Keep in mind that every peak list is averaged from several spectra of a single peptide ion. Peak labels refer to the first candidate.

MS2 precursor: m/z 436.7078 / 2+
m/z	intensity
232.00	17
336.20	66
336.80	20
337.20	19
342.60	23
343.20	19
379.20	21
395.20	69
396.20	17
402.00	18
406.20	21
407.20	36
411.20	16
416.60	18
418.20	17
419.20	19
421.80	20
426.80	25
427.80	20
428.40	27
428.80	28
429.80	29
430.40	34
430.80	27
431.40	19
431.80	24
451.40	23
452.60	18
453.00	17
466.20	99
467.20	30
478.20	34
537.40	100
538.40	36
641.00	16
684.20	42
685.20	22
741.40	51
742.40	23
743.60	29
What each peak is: 232.00 is y2 | 336.20 is b3 | 379.20 is a4 | 395.20 is y3 | 396.20 is y3 isotope | 407.20 is b4 | 466.20 is y4 | 467.20 is y4 isotope | 478.20 is b5 | 537.40 is y5 | 538.40 is y5 isotope | 684.20 is y6 | 685.20 is y6 isotope | 741.40 is y7 | 742.40 is y7 isotope
Match: MGFAAYGR (confidence 0.99)
Modifications: none | Calculated mass: 871.4011 Da | Intensity explained: 55% | Cleavages seen: 6 of 7 | Order taken from the database: G7-R8

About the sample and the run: The analysed material came from Danio rerio. Ion dissociation was performed by CID. Fragment tolerance: 0.5 m/z.